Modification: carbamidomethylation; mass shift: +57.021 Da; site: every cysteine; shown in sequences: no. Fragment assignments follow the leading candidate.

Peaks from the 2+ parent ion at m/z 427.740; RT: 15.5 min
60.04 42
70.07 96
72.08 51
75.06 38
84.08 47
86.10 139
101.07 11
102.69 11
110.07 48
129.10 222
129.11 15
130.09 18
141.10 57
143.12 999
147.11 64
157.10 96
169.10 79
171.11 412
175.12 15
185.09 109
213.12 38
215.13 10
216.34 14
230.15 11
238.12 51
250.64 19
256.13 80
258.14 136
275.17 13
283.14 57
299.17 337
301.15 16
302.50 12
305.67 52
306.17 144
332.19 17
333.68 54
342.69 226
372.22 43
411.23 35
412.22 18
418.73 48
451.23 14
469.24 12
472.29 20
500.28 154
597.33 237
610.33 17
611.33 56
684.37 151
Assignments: 147.11 = y1 | 275.17 = y2 | 332.19 = y3 | 215.13 = y4(2+) | 500.28 = y5 | 250.64 = y5(2+) | 597.33 = y6 | 299.17 = y6(2+) | 684.37 = y7 | 342.69 = y7(2+) | 171.11 = b2 | 258.14 = b3 | 129.10 = y1-H2O | 130.09 = y1-NH3 | 411.23 = y4-H2O | 412.22 = y4-NH3 | 333.68 = y7-H2O(2+) | 143.12 = a2 | 230.15 = a3 | 418.73 = precursor-H2O(2+) | 141.10 = internal-PA-CO | 157.10 = internal-SP-CO | 169.10 = internal-PA | 185.09 = internal-SP | 238.12 = internal-SPA-H2O | 256.13 = internal-SPA | 283.14 = internal-PGQ | 451.23 = internal-PAPGQ | 60.04 = imm. S | 70.07 = imm. P | 84.08 = imm. K-NH3 | 86.10 = imm. L/I | 101.07 = imm. Q
Best candidate: GISPAPGQK
Certainty: almost certain, 99%
Calculated monoisotopic mass: 853.4658 Da
Explained intensity: 87%
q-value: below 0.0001
Measured neutral mass: 853.465 Da

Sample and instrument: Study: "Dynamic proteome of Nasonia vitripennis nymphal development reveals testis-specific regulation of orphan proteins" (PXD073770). Species: Nasonia vitripennis. The sample was digested using trypsin. For these measurements the instrument was Q Exactive HF.